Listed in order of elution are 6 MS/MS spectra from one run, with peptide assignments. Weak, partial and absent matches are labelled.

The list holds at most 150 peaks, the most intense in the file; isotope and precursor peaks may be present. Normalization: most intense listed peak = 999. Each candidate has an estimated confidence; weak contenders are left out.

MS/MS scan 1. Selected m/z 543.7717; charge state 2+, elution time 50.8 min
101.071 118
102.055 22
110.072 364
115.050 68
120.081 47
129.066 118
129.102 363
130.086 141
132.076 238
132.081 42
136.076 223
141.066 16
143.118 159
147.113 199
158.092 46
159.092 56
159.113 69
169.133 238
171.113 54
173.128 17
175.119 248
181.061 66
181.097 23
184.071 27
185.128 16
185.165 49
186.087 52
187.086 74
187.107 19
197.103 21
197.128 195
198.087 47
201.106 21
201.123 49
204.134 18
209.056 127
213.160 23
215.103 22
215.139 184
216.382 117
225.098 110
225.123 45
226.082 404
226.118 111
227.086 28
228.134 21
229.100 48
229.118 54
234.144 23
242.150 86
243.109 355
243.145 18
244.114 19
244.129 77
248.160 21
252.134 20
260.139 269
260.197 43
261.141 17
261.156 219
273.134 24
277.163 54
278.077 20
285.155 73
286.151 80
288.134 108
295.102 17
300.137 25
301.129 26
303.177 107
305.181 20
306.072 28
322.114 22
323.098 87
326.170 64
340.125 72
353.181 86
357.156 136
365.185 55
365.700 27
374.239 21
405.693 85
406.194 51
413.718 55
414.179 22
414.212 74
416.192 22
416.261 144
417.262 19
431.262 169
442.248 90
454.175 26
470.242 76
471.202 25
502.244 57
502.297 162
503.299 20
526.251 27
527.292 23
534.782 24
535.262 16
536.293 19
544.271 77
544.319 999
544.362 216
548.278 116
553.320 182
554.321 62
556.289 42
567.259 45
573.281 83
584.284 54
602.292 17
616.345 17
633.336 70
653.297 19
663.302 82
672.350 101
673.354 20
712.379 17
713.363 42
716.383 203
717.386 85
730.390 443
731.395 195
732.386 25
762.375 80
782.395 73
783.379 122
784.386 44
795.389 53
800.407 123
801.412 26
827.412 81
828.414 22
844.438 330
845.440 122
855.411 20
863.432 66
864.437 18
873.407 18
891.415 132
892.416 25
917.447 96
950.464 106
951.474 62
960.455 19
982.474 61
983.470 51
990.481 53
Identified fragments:
* 147.11 = y1+
* 261.16 = y2+
* 374.24 = y3+
* 431.26 = y4+
* 502.30 = y5+
* 633.34 = y6+
* 730.39 = y7+
* 365.70 = y7++
* 844.44 = y8+
* 243.11 = b2+
* 357.16 = b3+
* 129.10 = y1-H2O+
* 130.09 = y1-NH3+
* 243.15 = y2-H2O+
* 244.13 = y2-NH3+
* 713.36 = y7-NH3+
* 827.41 = y8-NH3+
* 414.21 = y8-NH3++
* 225.10 = b2-H2O+
* 226.08 = b2-NH3+
* 340.13 = b3-NH3+
* 535.26 = precursor-NH3++
* 242.15 = int AGI
* 285.16 = int GIN
* 300.14 = int PMA
* 414.18 = int NPMA
* 470.24 = int PMAGI
* 471.20 = int QNPM
* 584.28 = int PMAGIN
* 101.07 = imm(Q)
* 227.09 = b2-NH3+ iso1
* 244.11 = b2+ iso1
* 503.30 = y5+ iso1
* 731.40 = y7+ iso1
* 828.41 = y8-NH3+ iso1
* 845.44 = y8+ iso1
Rank 1: NQNPMAGINK
Match confidence: very high, 99%
Precursor mass error: +0.1 ppm
Measured neutral mass: 1085.529 Da

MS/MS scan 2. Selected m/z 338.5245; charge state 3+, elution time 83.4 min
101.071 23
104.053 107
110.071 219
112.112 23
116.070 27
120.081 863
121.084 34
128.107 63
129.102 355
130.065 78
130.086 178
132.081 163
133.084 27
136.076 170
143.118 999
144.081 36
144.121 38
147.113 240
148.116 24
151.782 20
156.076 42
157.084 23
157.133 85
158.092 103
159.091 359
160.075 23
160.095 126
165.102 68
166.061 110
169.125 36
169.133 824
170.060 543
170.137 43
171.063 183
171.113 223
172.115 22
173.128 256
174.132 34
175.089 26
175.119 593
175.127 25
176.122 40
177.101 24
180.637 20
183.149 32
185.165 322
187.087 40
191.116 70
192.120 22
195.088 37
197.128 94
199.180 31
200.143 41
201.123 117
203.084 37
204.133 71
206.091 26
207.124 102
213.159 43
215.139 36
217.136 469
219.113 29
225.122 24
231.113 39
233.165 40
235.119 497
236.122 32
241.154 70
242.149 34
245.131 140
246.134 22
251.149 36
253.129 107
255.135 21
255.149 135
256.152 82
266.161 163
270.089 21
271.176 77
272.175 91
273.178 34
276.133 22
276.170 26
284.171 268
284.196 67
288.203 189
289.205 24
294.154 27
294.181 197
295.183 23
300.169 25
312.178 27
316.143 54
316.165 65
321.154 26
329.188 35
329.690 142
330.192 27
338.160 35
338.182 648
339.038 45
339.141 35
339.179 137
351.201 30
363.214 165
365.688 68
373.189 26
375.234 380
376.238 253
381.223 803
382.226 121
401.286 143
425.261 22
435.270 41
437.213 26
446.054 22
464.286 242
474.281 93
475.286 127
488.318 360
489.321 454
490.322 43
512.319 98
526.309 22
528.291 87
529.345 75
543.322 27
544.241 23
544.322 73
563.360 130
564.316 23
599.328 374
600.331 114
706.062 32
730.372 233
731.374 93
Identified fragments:
* 147.11 = y1+
* 284.17 = y2+
* 381.22 = y3+
* 191.12 = y3++
* 528.29 = y4+
* 599.33 = y5+
* 300.17 = y5++
* 730.37 = y6+
* 365.69 = y6++
* 171.11 = b2+
* 284.20 = b3+
* 129.10 = y1-H2O+
* 130.09 = y1-NH3+
* 266.16 = y2-H2O+
* 363.21 = y3-H2O+
* 143.12 = a2+
* 316.17 = int AFP
* 104.05 = imm(M)
* 110.07 = imm(H)
* 120.08 = imm(F)
* 121.08 = imm(F) iso1
* 144.12 = a2+ iso1
* 148.12 = y1+ iso1
* 172.12 = b2+ iso1
* 382.23 = y3+ iso1
* 600.33 = y5+ iso1
* 731.37 = y6+ iso1
Rank 1: AVLMAFPHK
Match confidence: very high, 98%
Precursor mass error: -1.1 ppm
Measured neutral mass: 1012.552 Da

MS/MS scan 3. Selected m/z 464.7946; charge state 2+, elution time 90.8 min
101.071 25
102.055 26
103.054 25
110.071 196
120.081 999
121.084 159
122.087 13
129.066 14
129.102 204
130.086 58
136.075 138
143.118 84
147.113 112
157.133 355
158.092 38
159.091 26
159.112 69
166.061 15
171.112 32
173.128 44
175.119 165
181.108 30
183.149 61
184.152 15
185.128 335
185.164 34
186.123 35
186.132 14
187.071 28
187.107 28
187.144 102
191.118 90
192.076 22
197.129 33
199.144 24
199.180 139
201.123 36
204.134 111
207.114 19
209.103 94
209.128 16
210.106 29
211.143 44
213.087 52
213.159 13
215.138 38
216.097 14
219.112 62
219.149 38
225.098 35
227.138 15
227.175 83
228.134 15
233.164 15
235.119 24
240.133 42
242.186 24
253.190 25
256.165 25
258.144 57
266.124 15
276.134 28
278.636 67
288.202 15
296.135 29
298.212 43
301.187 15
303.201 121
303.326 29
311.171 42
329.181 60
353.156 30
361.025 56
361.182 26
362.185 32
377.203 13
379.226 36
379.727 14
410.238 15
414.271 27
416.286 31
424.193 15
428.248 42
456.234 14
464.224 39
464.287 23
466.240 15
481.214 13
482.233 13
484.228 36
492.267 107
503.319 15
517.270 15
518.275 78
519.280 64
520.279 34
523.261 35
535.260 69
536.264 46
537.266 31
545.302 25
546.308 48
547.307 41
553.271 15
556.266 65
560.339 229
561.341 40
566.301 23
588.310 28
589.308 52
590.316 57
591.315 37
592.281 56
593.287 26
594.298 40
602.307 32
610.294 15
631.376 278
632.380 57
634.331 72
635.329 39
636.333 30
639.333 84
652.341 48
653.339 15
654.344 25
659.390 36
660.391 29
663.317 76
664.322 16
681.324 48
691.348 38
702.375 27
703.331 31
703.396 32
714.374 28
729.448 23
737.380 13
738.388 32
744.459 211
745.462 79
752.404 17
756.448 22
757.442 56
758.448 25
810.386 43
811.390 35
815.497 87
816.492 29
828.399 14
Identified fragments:
* 147.11 = y1+
* 204.13 = y2+
* 303.20 = y3+
* 416.29 = y4+
* 503.32 = y5+
* 560.34 = y6+
* 631.38 = y7+
* 744.46 = y8+
* 815.50 = y9+
* 185.13 = b2+
* 298.21 = b3+
* 129.10 = y1-H2O+
* 130.09 = y1-NH3+
* 186.12 = y2-H2O+
* 187.11 = y2-NH3+
* 157.13 = a2+
* 216.10 = int AGS
* 240.13 = int GSI-H2O
* 256.17 = int AIA
* 258.14 = int GSI
* 329.18 = int IAGS
* 186.13 = b2+ iso1
* 561.34 = y6+ iso1
* 632.38 = y7+ iso1
* 745.46 = y8+ iso1
Rank 1: LAIAGSIVGK
Match confidence: low, 50%
Not ruled out: LALAGSIVGK (low, 50%)
Measured neutral mass: 927.575 Da

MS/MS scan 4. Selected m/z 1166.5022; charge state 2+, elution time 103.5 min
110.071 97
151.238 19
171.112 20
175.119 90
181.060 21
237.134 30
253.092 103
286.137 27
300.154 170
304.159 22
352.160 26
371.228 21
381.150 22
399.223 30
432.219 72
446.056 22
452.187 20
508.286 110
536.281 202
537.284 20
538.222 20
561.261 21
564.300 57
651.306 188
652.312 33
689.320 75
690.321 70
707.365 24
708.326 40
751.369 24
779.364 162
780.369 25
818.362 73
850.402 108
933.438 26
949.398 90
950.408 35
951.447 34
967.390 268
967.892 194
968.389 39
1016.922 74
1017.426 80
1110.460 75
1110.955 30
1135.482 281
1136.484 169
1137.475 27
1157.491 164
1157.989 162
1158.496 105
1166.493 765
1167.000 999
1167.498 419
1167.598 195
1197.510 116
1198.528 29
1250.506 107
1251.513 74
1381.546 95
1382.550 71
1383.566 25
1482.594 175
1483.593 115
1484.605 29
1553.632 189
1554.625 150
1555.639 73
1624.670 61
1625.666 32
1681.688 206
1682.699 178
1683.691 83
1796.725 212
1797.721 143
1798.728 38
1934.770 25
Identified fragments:
* 175.12 = y1+
* 304.16 = y2+
* 432.22 = y3+
* 561.26 = y4+
* 689.32 = y5+
* 818.36 = y6+
* 949.40 = y7+
* 1135.48 = y8+
* 1250.51 = y9+
* 1381.55 = y10+
* 1482.59 = y11+
* 1553.63 = y12+
* 1624.67 = y13+
* 1681.69 = y14+
* 1796.73 = y15+
* 967.39 = y16++
* 1016.92 = y17++
* 171.11 = b2+
* 300.15 = b3+
* 399.22 = b4+
* 536.28 = b5+
* 651.31 = b6+
* 708.33 = b7+
* 779.36 = b8+
* 850.40 = b9+
* 951.45 = b10+
* 1197.51 = b12+
* 933.44 = b10-H2O+
* 371.23 = a4+
* 508.29 = a5+
* 751.37 = a8+
* 1157.49 = precursor-H2O++
* 1166.49 = precursor++
* 237.13 = int VH
* 253.09 = int HD
* 286.14 = int GEV
* 352.16 = int VHD
* 381.15 = int HDGA
* 110.07 = imm(H)
* 537.28 = b5+ iso1
* 652.31 = b6+ iso1
* 780.37 = b8+ iso1
* 950.41 = y7+ iso1
* 967.89 = y16++ iso1
* 968.39 = y16++ iso2
* 1017.43 = y17++ iso1
* 1136.48 = y8+ iso1
* 1157.99 = precursor-H2O++ iso1
* 1158.50 = precursor-H2O++ iso2
* 1167.00 = precursor++ iso1
* 1167.50 = precursor++ iso2
* 1251.51 = y9+ iso1
* 1382.55 = y10+ iso1
* 1483.59 = y11+ iso1
* 1484.61 = y11+ iso2
* 1554.63 = y12+ iso1
* 1555.64 = y12+ iso2
* 1625.67 = y13+ iso1
* 1682.70 = y14+ iso1
* 1683.69 = y14+ iso2
* 1797.72 = y15+ iso1
* 1798.73 = y15+ iso2
Rank 1: IGEVHDGAATMDWMEQEQER
Match confidence: very high, 99%
Precursor mass error: +0.1 ppm
Measured neutral mass: 2330.990 Da

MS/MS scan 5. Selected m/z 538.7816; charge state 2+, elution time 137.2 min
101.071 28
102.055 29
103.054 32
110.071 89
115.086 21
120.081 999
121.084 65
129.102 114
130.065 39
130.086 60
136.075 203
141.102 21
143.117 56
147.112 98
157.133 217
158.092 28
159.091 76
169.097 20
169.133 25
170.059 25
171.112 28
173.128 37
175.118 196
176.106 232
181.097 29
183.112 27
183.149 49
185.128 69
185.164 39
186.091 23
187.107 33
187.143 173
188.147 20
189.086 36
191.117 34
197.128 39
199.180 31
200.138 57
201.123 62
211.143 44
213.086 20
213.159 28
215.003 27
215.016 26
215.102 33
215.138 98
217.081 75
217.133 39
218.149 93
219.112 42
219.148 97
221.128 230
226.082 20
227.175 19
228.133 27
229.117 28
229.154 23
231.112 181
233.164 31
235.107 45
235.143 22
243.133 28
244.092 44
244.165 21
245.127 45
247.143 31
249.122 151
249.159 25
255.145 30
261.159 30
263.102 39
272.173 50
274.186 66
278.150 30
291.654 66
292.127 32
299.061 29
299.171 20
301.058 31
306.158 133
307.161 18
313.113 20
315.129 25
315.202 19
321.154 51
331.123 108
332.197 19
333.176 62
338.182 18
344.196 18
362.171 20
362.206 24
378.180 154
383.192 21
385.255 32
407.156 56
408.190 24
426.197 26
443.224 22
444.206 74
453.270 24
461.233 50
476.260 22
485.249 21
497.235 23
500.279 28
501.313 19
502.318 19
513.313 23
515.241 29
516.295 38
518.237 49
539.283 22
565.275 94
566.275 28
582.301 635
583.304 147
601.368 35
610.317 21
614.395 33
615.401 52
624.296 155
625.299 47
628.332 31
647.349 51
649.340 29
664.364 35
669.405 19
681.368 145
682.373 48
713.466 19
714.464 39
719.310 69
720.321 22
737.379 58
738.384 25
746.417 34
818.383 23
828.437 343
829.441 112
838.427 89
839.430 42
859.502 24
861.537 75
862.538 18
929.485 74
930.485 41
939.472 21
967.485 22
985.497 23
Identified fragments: no assignments
Rank 1: not identified
Measured neutral mass: 1075.549 Da

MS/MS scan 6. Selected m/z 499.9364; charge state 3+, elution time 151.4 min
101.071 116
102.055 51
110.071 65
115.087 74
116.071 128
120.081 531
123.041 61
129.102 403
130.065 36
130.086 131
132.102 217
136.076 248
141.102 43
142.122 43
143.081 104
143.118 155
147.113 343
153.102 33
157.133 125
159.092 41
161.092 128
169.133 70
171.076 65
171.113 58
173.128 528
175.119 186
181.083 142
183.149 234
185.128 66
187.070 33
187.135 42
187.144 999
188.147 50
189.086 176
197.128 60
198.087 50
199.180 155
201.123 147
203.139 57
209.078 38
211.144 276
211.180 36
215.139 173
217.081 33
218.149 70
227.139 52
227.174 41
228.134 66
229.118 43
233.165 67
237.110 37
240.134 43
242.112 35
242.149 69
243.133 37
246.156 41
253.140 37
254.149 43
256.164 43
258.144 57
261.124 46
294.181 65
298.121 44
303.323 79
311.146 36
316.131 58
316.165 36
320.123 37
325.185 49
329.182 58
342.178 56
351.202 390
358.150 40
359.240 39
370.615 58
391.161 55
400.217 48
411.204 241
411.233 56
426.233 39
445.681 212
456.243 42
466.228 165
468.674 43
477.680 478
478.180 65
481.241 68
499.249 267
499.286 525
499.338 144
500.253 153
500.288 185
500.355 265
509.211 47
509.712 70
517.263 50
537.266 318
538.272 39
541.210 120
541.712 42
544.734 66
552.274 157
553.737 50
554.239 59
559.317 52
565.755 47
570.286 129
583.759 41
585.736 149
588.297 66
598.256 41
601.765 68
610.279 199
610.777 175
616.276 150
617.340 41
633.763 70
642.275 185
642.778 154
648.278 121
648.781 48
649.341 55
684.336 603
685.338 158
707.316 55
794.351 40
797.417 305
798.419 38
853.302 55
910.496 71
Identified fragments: no assignments
Rank 1: unidentified
Measured neutral mass: 1496.787 Da

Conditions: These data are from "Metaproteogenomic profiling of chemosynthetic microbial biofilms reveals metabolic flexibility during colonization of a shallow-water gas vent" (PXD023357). The sample: organism: microbial mat metagenome (Epsilon- and Gammaproteobacteria); material: filamentous microbial biofilm; setting: shallow-water marine gas vent, about 3 m depth; extract: total protein, Laemmli buffer and urea, in-gel trypsin digest; method: label-free nanoLC-MS/MS, C18, Q Exactive HF, data-dependent acquisition. The digestion used trypsin.